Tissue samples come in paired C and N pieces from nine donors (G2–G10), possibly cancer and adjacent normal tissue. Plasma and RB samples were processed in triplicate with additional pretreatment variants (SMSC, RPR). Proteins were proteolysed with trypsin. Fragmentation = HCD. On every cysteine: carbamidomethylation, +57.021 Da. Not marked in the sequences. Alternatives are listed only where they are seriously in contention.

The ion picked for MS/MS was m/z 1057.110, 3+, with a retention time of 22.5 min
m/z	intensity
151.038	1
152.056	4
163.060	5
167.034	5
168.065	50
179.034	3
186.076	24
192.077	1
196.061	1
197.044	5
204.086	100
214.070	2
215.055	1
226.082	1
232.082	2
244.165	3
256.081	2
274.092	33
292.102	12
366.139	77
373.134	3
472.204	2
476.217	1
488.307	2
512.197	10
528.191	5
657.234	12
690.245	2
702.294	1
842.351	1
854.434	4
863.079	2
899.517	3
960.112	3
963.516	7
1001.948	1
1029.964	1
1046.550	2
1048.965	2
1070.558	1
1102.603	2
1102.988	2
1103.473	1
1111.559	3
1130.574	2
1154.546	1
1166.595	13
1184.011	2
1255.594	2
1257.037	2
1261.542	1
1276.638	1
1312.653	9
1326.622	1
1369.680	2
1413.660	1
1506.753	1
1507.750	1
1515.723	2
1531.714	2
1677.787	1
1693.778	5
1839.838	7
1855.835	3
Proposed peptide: unidentified